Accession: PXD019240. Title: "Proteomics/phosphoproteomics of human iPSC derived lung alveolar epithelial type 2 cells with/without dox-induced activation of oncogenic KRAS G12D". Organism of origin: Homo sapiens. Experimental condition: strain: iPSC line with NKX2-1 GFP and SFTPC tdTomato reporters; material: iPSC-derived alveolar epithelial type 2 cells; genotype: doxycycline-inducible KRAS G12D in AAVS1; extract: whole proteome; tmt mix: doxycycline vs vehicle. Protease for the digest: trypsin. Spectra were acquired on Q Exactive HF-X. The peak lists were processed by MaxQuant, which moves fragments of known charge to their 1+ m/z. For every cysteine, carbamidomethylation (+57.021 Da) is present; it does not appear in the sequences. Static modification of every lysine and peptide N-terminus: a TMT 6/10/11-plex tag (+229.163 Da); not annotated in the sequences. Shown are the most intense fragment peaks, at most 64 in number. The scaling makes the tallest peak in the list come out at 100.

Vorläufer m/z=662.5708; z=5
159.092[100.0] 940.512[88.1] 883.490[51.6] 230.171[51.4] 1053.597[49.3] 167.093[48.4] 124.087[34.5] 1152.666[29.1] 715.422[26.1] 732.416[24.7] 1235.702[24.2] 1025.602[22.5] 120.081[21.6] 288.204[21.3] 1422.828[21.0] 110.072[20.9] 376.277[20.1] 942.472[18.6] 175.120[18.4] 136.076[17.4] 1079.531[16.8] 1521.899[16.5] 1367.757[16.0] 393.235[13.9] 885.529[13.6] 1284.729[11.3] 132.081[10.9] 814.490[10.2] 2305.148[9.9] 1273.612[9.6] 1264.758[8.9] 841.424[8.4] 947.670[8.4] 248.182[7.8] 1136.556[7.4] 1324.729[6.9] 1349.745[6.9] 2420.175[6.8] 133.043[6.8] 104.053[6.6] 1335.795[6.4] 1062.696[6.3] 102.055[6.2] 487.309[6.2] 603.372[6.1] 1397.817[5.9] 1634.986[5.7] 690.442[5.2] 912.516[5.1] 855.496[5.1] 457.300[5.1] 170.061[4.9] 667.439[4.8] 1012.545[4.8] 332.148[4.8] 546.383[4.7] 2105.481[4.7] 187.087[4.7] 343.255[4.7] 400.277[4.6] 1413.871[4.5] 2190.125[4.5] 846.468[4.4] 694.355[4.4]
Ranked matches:
* LGISDVAWSSDSNLLVSASDDKTLK	98%
Mods: only the fixed ones; Theoretical neutral mass: 3307.8120 Da; Mass error: +1.7 ppm; Intensity explained: 34%; Cleavages seen: 13 of 24; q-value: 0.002; Protein: WD repeat-containing protein 5 (WDR5, P61964); Taxon: Homo sapiens; Observed mass: 3307.818 Da; Residues the ladder does not order: I3-D5, W8-L14, S19-D20, K22-L24
What each peak is: imm. W (159.092); cleaved tag (230.171); b1 (343.255); y1 (376.277); b2 (400.277); b5 (715.422); b6 (814.490); b7 (885.529); y4 (947.670); b8-H2O (1053.597); y5 (1062.696); y7 (1264.758); y8 (1335.795); y9 (1422.828); y10 (1521.899); y11 (1634.986)